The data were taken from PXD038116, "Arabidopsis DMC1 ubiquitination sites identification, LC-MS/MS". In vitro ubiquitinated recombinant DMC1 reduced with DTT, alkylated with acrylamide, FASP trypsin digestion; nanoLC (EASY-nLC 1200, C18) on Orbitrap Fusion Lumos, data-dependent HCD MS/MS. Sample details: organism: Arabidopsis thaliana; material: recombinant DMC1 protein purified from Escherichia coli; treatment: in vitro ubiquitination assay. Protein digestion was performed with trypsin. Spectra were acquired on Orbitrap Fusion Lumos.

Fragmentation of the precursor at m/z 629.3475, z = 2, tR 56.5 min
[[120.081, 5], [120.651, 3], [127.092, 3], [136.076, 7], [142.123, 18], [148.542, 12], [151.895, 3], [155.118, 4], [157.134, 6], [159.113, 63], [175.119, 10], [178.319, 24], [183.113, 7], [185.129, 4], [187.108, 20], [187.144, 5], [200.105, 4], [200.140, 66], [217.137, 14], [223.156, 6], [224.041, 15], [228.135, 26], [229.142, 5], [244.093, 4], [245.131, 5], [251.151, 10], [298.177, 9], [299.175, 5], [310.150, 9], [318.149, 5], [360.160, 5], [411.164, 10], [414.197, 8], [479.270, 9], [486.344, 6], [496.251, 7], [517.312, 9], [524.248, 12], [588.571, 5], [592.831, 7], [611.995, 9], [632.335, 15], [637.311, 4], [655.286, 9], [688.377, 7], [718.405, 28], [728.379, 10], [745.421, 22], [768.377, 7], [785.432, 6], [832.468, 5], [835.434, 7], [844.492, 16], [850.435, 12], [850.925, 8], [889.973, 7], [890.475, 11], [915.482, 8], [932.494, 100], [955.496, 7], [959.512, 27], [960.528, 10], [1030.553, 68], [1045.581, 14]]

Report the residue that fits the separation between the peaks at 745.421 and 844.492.
Gap: 99.071 | Match: valine (V) | Residue mass: 99.068

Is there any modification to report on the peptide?
No modifications to list.

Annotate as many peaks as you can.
[(175.12, "y1 +R"), (517.31, "y5"), (632.34, "y6 +D"), (745.42, "y7 +L"), (844.49, "y8 +V"), (959.51, "y9 +D"), (1030.55, "y10 +A"), (228.14, "b2 +NI"), (299.18, "b3 +A"), (414.20, "b4 +D"), (200.14, "a2")]

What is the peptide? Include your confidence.
NIADVLDATVAR - 0.99
Probable second peptide in the scan: SVMIDASHLPFAQNISR (3+, m/z 629.33): b2 187.11, b3 318.15, y6 688.38, y8 932.49, y9 1045.58